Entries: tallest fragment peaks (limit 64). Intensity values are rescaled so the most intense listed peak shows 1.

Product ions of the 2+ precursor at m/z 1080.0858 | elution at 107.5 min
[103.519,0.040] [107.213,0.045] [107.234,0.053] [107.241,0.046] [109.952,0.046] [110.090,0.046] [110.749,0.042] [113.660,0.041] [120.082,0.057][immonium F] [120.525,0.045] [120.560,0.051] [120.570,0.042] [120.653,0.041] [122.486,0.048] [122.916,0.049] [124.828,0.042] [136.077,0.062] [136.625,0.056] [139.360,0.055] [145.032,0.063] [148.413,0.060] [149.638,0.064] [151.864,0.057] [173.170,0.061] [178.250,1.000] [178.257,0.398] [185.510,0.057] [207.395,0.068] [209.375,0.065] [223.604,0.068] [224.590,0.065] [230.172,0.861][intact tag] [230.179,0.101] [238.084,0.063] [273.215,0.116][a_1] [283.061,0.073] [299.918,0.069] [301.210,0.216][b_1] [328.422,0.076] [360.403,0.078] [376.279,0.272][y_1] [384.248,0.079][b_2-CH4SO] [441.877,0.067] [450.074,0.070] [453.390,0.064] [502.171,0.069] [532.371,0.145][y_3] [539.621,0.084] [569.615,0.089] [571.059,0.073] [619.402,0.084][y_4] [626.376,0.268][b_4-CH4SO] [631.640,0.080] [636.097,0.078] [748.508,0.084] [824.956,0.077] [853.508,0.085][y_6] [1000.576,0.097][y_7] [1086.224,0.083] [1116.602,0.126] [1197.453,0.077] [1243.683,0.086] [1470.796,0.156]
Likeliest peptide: [+229.1629]-AM[+15.9949]LEPGSLDFSFSGVK[+229.1629] 0.90
Mods: a TMT 6/10/11-plex tag on the N-terminus, oxidation on M2 and a TMT 6/10/11-plex tag on K16
Chemical formula: C92[13C]8H157N19[15N]2O29S
Calculated monoisotopic mass: 2158.1386 Da
Precursor error: +8.5 ppm
Backbone bonds with an ion: 6 of 15
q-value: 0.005
Protein: tRNA N6-adenosine threonylcarbamoyltransferase (tsaD, Q24QC9)
Species: Desulfitobacterium hafniense

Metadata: organism=Desulfitobacterium hafniense DCB-2. Sample conditions: strain: DCB-2; material: cells; extract: OFF-Gel peptide fraction; fraction: 01. Enzyme used for proteolysis: trypsin. Instrument: Orbitrap Fusion Lumos (fragmentation by HCD).